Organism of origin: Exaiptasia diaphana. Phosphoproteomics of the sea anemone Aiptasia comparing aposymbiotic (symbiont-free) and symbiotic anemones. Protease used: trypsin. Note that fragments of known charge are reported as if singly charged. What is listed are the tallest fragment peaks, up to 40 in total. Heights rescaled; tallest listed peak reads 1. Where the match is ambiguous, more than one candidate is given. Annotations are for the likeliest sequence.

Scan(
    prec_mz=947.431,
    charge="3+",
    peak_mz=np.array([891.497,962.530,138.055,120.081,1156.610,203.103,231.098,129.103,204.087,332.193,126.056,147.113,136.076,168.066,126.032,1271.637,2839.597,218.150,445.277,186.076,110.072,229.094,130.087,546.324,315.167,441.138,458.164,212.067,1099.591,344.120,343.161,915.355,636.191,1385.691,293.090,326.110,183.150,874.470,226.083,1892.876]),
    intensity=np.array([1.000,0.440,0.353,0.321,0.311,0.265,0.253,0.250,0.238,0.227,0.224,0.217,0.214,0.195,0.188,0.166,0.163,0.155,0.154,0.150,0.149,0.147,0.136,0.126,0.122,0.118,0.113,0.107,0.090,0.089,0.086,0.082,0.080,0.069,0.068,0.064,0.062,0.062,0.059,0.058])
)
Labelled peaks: y_1+ +K (147.113) | y_2+ +A (218.150) | y_3+ +N (332.193) | y_4+ +L (445.277) | y_5+ +T (546.324) | y_8+ +PTF (891.497) | y_9+ +A (962.530) | y_10+ +H (1099.591) | y_11+ +G (1156.610) | y_12+ +N[Deamidated] (1271.637) | y_13+ +N (1385.691) | y_18+ (1892.876) | b_2+ +TE (231.098) | y_1-H2O+ (129.103) | y_1-NH3+ (130.087) | y_3-NH3+ (315.167) | y_8-NH3+ (874.470) | a_2+ (203.103) | internal-NN (229.094) | internal-NDL (343.161) | internal-NND (344.120) | internal-NNND (458.164) | immonium H (110.072) | immonium F (120.081)
Leading candidate: TENNNDLFSGSFENN[Deamidated]GHAPTFTLNAK - very strong, 98%
Modifications: deamidation on N15 | Chemical formula: C122H178N34O45 | Calculated monoisotopic mass: 2839.2685 Da | Share of listed intensity explained: 68% | Bond coverage: 13 of 25 | Protein match: Carbonic anhydrase (A0A913Y184) | Protein positions: 90-115 | Protein's organism: Exaiptasia diaphana | Residues the ladder does not order: T1-E2, N3-F8, S9-E13, P19-F21